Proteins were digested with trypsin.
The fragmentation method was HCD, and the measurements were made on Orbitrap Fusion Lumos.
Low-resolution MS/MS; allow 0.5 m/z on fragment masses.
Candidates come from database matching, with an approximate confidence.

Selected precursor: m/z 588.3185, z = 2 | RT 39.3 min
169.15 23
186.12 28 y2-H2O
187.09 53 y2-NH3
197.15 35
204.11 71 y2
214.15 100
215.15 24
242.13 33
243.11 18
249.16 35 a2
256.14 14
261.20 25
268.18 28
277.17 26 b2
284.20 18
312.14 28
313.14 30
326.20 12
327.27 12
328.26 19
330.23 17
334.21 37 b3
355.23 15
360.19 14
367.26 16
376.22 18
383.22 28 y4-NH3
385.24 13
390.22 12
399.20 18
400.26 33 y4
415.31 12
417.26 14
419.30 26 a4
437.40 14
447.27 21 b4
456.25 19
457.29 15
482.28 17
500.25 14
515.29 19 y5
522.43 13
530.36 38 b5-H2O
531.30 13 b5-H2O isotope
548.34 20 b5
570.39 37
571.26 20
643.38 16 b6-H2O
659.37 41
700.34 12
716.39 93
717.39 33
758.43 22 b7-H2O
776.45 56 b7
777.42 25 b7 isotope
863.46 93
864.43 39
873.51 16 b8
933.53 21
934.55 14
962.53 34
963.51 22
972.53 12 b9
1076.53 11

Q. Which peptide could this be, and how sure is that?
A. YLGITIDPVAN
ID confidence: 99%
Lower-ranked matches: -

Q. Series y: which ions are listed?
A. y2, y4 and y5.

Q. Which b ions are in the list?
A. b2, b3, b4, b5, b7, b8 and b9.

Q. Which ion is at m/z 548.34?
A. Identity of m/z 548.34: b5 - the first 5 residues (YLGIT), charge 1+.

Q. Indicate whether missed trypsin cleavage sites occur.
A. None present.